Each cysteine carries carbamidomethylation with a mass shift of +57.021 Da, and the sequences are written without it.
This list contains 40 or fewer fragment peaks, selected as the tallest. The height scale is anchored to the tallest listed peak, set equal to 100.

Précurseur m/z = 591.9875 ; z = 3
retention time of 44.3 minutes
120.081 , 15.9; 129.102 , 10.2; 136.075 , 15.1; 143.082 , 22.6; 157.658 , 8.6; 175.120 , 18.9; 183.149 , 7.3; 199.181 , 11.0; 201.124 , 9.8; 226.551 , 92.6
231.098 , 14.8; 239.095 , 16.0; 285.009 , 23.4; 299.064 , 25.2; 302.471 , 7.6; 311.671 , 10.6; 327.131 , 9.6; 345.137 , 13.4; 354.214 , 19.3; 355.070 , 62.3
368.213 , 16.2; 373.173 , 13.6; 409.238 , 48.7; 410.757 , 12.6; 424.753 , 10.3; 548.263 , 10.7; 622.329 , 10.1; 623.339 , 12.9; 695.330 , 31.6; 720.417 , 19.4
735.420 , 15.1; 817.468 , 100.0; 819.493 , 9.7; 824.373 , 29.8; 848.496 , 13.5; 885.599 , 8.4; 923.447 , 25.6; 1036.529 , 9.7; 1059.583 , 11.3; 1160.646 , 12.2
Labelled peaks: 817.468 y7 | 409.238 y7(2+) | 143.082 b2 | 720.417 y6 | 175.120 y1 | 373.173 ASDV internal | 345.137 b4 | 1160.646 y10 | 1036.529 b11-H2O | 327.131 b4-H2O
Possible sequences:
  AASDVAVTELPPTHPIR (90%)
Molecular formula: C78H128N22O25
Monoisotopic mass: 1772.9421 Da
Precursor mass error: -0.8 ppm
Precursor neutral mass: 1772.941 Da
Order not shown by the fragments: S3-D4, V5-V7, T8-L10, P12-I16
Apparently also in the isolation window: AGVKHEILVEFCNVR (3+), giving 548.263 y4 | 622.329 b6 | 695.330 y5 | 735.420 b7 | 824.373 y6 | 848.496 b8 | 923.447 y7

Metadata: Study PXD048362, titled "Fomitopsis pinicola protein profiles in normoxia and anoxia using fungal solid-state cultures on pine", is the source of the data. Origin (species): Fomitopsis pinicola. Digestion was done with trypsin. Instrument = Orbitrap Exploris 480.